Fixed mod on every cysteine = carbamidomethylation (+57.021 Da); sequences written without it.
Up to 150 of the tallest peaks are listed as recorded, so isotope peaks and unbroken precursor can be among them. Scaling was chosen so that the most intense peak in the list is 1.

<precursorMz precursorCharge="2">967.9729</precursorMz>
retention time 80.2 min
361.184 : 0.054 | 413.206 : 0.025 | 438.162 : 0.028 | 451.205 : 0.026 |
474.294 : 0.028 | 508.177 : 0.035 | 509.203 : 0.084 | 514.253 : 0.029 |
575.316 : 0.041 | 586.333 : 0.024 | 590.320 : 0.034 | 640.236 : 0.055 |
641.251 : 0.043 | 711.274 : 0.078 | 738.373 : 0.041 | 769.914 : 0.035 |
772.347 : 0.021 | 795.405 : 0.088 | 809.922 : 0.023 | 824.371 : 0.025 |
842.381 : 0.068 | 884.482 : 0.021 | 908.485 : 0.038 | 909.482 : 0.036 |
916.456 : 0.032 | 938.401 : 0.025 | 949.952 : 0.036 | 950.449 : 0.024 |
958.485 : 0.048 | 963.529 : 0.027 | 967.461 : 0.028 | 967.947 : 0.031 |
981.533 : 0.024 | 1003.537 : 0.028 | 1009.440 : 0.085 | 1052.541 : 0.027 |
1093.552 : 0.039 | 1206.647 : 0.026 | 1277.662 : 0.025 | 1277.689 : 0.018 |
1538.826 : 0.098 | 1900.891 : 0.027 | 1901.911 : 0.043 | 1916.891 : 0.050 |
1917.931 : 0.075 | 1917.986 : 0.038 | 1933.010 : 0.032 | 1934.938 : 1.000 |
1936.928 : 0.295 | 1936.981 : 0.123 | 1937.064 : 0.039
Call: EPDNAMALNALGYTLADR
Assignment confidence: 0.90
Mods: none | Chemical formula: C82H131N23O29S | Calculated monoisotopic mass: 1933.9204 Da | Precursor mass error: +5.6 ppm | Cleavages seen: 8 of 17
Fragment annotation: 361.184 y3 | 575.316 y5 | 738.373 y6 | 795.405 y7 | 908.485 y8 | 1093.552 y10 | 1206.647 y11 | 1277.689 y12 | 842.381 b8 | 438.162 b4-H2O | 509.203 b5-H2O | 640.236 b6-H2O | 711.274 b7-H2O | 824.371 b8-H2O | 938.401 b9-H2O | 1009.440 b10-H2O | 1934.938 precursor | 909.482 y8 isotope

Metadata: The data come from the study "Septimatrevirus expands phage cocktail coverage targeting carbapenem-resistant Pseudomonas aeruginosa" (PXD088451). Protein digestion was performed with trypsin. Mass spectrometer: timsTOF HT.